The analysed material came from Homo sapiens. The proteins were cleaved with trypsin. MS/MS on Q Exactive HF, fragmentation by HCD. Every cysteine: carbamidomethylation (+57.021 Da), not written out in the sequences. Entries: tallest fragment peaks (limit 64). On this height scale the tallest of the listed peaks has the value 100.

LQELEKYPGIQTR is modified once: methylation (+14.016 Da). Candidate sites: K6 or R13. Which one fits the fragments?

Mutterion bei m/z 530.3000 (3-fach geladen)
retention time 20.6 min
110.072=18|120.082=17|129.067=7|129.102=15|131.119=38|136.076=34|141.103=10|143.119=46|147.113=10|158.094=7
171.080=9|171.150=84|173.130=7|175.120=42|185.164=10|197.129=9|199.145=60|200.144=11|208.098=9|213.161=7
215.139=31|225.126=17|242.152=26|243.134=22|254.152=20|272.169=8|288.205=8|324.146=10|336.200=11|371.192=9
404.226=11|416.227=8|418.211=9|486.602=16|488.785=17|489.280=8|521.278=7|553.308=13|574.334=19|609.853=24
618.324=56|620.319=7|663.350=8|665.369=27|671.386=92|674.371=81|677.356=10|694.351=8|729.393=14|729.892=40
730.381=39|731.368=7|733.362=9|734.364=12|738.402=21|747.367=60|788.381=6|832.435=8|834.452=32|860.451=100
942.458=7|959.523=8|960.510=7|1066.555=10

On the basis of y1 at 175.120, y6 at 671.386 and y7 at 834.452, the site that fits is K6, not R13. So it is K6: LQELEK(+14.02)YPGIQTR.

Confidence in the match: high, 90%
Peak labels:
y1: 175.120
y3: 404.226
y5: 574.334
y6: 671.386
y6(2+): 336.200
y7: 834.452
y8(2+): 488.785
y9(2+): 553.308
y10(2+): 609.853
y11(2+): 674.371
y12(2+): 738.402
b2: 242.152
b3: 371.192
y1-17: 158.094
y11-18(2+): 665.369
y12-18(2+): 729.393
y12-17(2+): 729.892
b2-17: 225.126
immonium Y: 136.076